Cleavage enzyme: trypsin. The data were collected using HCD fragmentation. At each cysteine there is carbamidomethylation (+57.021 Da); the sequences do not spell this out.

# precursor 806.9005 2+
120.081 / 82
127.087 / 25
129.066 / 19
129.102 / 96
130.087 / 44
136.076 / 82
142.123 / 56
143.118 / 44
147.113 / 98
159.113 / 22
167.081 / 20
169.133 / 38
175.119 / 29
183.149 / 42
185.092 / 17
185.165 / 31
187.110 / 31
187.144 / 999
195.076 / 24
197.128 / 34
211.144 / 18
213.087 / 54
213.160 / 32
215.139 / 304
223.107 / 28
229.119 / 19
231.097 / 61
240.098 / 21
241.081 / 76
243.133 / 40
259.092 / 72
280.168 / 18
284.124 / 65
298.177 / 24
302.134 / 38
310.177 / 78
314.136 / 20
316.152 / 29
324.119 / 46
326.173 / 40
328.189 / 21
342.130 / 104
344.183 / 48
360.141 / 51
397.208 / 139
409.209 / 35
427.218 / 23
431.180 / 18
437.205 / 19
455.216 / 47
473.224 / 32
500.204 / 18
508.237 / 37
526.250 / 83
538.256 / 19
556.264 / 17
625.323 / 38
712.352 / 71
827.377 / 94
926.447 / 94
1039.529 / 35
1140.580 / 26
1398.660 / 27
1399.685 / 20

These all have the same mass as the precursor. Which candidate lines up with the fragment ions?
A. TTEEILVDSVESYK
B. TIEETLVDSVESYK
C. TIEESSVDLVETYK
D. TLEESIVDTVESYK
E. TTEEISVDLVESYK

Candidate B. Matched ions (b and y): 9 for A, 14 for B, 7 for C, 10 for D and 7 for E.

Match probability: 0.99
Interpreted peaks:
147.113	y(1)
310.177	y(2)
397.208	y(3)
526.250	y(4)
625.323	y(5)
712.352	y(6)
827.377	y(7)
926.447	y(8)
1039.529	y(9)
1140.580	y(10)
1398.660	y(12)
215.139	b(2)
344.183	b(3)
473.224	b(4)
129.102	y(1)-18
130.087	y(1)-17
508.237	y(4)-18
197.128	b(2)-18
326.173	b(3)-18
455.216	b(4)-18
556.264	b(5)-18
187.144	a(2)
159.113	internal SV-28
185.165	internal LV-28
187.110	internal SV
213.087	internal ET-18
213.160	internal LV
229.119	internal VE
231.097	internal ET
241.081	internal EE-18
243.133	internal IE
259.092	internal EE
284.124	internal VDS-18
302.134	internal VDS
316.152	internal SVE
328.189	internal LVD
342.130	internal EET-18
360.141	internal EET
431.180	internal DSVE
136.076	immonium Y